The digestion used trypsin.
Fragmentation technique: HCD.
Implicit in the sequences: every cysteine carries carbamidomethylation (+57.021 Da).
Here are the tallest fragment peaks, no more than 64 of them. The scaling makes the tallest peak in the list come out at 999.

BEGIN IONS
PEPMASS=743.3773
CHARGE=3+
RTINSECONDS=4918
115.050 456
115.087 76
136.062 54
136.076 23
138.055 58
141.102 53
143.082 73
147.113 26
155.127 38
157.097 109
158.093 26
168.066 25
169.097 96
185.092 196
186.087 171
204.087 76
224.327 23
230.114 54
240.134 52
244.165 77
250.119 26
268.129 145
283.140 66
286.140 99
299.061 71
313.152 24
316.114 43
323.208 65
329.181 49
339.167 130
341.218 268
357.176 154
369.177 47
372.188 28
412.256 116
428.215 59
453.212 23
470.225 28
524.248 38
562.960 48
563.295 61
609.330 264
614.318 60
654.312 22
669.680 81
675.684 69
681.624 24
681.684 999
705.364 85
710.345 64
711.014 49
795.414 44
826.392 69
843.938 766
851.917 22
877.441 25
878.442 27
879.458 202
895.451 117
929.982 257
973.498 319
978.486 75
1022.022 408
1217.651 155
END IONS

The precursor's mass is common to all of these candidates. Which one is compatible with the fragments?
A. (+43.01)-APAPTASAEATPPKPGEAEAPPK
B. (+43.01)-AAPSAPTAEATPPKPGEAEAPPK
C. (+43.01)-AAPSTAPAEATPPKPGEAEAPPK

Answer: C ((+43.01)-AAPSTAPAEATPPKPGEAEAPPK). Matching b and y ions: 12 for A, 15 for B and 17 for C.

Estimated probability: 0.99
Fragment matches: 115.050 b1; 141.102 internal-AP-CO; 147.113 y1; 157.097 internal-PS-CO; 158.093 a2; 169.097 internal-AP; 185.092 internal-PS; 186.087 b2; 240.134 internal-APA; 244.165 y2; 268.129 internal-PST-H2O; 283.140 b3; 286.140 internal-PST; 323.208 y3-H2O; 341.218 y3; 357.176 internal-APST; 369.177 internal-APAE; 412.256 y4; 453.212 b5-H2O; 470.225 internal-PAEAT; 524.248 b6-H2O; 609.330 y12^2; 681.684 y21^3; 705.364 y22^3; 710.345 b8; 795.414 y16^2; 843.938 y17^2; 877.441 y9-H2O; 878.442 y9-H2O M+1; 879.458 y18^2; 895.451 y9; 929.982 y19^2; 973.498 y20^2; 1022.022 y21^2; 1217.651 y12